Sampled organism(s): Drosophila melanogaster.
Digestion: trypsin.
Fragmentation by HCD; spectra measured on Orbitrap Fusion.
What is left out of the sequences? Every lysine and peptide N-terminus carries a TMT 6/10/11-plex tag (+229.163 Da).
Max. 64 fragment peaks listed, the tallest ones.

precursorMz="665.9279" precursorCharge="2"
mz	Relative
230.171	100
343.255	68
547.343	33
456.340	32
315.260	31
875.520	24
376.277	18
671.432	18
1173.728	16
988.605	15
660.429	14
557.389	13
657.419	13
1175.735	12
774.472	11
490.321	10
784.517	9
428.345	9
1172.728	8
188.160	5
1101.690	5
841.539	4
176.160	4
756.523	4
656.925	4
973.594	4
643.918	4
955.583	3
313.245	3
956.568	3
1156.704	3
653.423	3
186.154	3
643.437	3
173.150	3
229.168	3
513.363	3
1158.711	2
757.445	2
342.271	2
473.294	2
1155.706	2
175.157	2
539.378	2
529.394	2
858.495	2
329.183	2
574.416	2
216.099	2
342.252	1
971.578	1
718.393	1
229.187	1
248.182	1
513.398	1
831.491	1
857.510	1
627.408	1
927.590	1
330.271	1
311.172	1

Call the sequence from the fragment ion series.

A neutral mass of 1329.841 Da follows from the precursor at m/z 665.9279 with charge 2+.

Starting from water plus a proton (19.018), the y series reads from the C-terminus:
y1 376.277: +357.259 = K(+229.16)
y2 490.321: +114.044 = N
y3 547.343: +57.022 = G
y4 660.429: +113.086 = L/I
y5 774.472: +114.043 = N
y6 875.520: +101.048 = T
y7 988.605: +113.085 = L/I
Spacing between the final y ion and MH+: 342.24 = L/I with the terminal +229.16

The b ladder begins at 1.007 (a proton) and is read from the N-terminus:
b1 343.255: +342.248 = L/I with the terminal +229.16
b2 456.340: +113.085 = L/I
b3 557.389: +101.049 = T
b4 671.432: +114.043 = N
b5 784.517: +113.085 = L/I
b6 841.539: +57.022 = G
b7 955.583: +114.044 = N
What remains between the final b ion and the whole peptide (MH+, less water)? 357.25 = K(+229.16)

The spectrum matches LITNLGNK, whose calculated mass is 1329.839 Da. These steps cannot tell L from I.

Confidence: 0.99
Fragment assignments: [(216.099, "internal-TN"), (230.171, "whole tag"), (311.172, "internal-ITN-H2O"), (315.260, "a1"), (329.183, "internal-ITN"), (343.255, "b1"), (376.277, "y1"), (428.345, "a2"), (456.340, "b2"), (473.294, "y2-NH3"), (490.321, "y2"), (529.394, "a3"), (539.378, "b3-H2O"), (547.343, "y3"), (557.389, "b3"), (643.437, "a4"), (653.423, "b4-H2O"), (656.925, "precursor-H2O++"), (657.419, "precursor-NH3++"), (660.429, "y4"), (671.432, "b4"), (756.523, "a5"), (757.445, "y5-NH3"), (774.472, "y5"), (784.517, "b5"), (841.539, "b6"), (857.510, "y6-H2O"), (858.495, "y6-NH3"), (875.520, "y6"), (927.590, "a7"), (955.583, "b7"), (971.578, "y7-NH3"), (988.605, "y7")]